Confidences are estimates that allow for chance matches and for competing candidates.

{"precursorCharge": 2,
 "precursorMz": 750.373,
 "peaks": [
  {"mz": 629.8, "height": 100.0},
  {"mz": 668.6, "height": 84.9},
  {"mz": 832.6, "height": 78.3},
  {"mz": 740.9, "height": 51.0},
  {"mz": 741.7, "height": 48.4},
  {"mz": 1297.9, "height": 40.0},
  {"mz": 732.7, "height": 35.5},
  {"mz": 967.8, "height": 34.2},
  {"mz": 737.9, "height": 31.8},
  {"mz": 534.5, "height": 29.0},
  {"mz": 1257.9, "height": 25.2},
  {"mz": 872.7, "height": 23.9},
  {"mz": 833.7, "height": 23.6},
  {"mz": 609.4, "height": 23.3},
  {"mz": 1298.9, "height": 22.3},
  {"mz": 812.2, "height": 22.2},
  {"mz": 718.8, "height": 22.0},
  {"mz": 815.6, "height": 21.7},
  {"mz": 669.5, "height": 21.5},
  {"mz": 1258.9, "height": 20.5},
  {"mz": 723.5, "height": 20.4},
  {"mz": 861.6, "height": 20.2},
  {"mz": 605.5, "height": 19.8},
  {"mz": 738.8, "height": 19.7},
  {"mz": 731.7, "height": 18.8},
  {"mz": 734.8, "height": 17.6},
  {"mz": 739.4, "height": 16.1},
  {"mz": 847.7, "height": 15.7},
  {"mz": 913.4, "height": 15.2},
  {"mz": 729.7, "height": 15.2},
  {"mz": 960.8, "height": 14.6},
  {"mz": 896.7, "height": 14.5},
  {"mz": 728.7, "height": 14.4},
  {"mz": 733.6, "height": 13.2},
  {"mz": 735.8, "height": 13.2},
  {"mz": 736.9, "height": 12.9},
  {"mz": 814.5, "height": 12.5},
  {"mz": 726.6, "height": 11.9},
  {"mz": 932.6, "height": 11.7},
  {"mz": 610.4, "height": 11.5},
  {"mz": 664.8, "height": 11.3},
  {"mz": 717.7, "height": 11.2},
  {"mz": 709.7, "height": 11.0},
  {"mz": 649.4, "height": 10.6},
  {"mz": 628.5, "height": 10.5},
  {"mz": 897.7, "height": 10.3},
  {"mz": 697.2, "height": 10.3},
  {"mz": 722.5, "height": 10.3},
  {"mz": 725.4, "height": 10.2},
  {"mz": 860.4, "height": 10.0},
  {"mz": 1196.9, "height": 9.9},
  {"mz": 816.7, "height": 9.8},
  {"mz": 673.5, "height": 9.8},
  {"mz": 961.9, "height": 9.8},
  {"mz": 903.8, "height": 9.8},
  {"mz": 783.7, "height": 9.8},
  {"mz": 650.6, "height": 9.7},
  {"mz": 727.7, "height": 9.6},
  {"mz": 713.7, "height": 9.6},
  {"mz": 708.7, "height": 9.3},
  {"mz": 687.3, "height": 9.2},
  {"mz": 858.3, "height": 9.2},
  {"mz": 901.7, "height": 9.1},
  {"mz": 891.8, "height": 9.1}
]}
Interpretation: NLAESLGM[Oxidation]PPGLTPS
Reliability: 90%
Runners-up: none found
Modifications: oxidation on M8
Bonds covered: 4 of 14
Protein: Nucleoid-associated protein (SELMODRAFT_76950, D8QSN0)
Position in protein: 97-111
Organism: Selaginella moellendorffii
Residues whose order the peaks leave open: N1-L6, P9-T13, P14-S15
Annotation: 668.6 -> y7; 832.6 -> b8; 740.9 -> parent-H2O^2; 1297.9 -> b13; 872.7 -> y9; 833.7 -> b8 iso1; 1298.9 -> b13 iso1; 815.6 -> y8; 669.5 -> y7 iso1; 814.5 -> b8-H2O; 628.5 -> b6; 816.7 -> y8 iso1

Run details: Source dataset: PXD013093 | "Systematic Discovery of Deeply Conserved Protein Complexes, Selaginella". The material is from Selaginella moellendorffii. Recorded for this sample: run type: fraction series; material: green tissue; extract: native protein extract, size exclusion chromatography; fraction: SEC fraction 23. Digestion: trypsin. Data were collected on Orbitrap Fusion Lumos. Fragment masses are of low resolution, good to about 0.5 m/z.